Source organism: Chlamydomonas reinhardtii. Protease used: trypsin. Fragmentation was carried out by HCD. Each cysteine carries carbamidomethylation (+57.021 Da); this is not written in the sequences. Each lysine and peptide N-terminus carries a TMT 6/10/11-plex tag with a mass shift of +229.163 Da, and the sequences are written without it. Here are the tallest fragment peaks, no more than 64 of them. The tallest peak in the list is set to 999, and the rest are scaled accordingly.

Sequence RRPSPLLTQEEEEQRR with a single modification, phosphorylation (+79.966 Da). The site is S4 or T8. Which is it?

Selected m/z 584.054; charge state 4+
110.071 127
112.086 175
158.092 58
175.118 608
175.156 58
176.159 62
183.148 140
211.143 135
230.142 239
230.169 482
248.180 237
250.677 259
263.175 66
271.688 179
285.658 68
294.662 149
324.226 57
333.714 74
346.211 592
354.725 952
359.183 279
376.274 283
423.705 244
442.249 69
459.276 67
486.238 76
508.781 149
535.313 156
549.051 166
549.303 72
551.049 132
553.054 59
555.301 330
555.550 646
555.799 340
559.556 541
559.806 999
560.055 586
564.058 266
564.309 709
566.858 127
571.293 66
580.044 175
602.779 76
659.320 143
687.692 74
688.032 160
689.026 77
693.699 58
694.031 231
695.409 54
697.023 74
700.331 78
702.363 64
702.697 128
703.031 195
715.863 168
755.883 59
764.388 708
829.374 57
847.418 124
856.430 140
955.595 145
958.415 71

Placement on S4 fits b6^2 at 508.781, y11^2 at 715.863 and y12^2 at 764.388; placement on T8 does not. Result: site S4, RRPS[+79.9663]PLLTQEEEEQRR.

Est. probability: 99%
Fragment assignments: Imm-R-17 = 112.086, y1-17 = 158.092, y1 = 175.118, y3^2 = 230.142, cleaved tag = 230.169, b2-17^2 = 263.175, b2^2 = 271.688, y4-18^2 = 285.658, y4^2 = 294.662, int PLL = 324.226, b4-98^2 = 354.725, y5^2 = 359.183, y6^2 = 423.705, y3-17 = 442.249, y3 = 459.276, b6^2 = 508.781, p-98^4 = 559.556, p-98^4 isotope = 559.806, p-98^4 2nd isotope = 560.055, b8-98^2 = 566.858, y4-17 = 571.293, y9^2 = 602.779, y10^2 = 659.320, b10-98^2 = 695.409, y5-17 = 700.331, y11^2 = 715.863, y12^2 = 764.388, y6-17 = 829.374, y14-98^2 = 847.418, y7-17 = 958.415